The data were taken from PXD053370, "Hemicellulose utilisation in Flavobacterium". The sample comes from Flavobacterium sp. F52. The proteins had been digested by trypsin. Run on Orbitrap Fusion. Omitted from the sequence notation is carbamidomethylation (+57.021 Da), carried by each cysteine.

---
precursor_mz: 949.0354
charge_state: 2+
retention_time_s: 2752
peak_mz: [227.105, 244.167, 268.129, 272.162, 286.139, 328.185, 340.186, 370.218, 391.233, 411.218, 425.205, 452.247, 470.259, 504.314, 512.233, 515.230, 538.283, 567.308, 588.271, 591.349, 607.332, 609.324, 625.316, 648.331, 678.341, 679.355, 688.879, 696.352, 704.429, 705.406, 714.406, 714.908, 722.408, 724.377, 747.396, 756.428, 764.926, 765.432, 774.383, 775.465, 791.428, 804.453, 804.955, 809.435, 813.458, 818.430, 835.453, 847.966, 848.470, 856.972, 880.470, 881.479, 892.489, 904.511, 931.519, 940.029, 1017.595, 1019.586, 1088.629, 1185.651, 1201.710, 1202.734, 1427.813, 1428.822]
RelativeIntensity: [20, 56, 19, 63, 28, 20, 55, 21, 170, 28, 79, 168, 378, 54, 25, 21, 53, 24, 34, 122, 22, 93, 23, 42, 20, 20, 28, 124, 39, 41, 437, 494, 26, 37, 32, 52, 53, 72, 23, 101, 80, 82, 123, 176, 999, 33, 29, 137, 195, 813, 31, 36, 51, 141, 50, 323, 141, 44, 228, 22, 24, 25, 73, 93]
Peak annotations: 813.458 [y15²⁺], 856.972 [y16²⁺], 714.908 [y13²⁺+i], 714.406 [y13²⁺], 470.259 [b5], 940.029 [p-H2O²⁺], 1088.629 [y10], 848.470 [y16-H2O²⁺+i], 809.435 [b8], 391.233 [y3], 452.247 [b5-H2O], 904.511 [y8], 1017.595 [y9], 847.966 [y16-H2O²⁺], 696.352 [b7], 804.955 [y15-H2O²⁺+i], 591.349 [y5], 775.465 [y7], 1428.822 [y13+i], 609.324 [internal PTPEIA], 804.453 [y15-H2O²⁺], 791.428 [b8-H2O], 1427.813 [y13], 765.432 [y14²⁺+i], 272.162 [b3], 244.167 [y2], 340.186 [internal PEI], 504.314 [y4], 764.926 [y14²⁺], 538.283 [internal PTPEI], 892.489 [y17²⁺], 705.406 [y13-H2O²⁺], 704.429 [y6], 880.470 [b9], 286.139 [internal SPT], 411.218 [internal PEIA], 567.308 [b6], 1201.710 [y11], 678.341 [b7-H2O], 268.129 [internal SPT-H2O]
Interpretation: LASPTPEIAIEALSIFPK
Chance of being right: 0.99
Other candidates: n/a
Modifications: none | Elemental formula: C89H145N19O26 | Calculated mass: 1896.0608 Da | Cleavages seen: 16 of 17 | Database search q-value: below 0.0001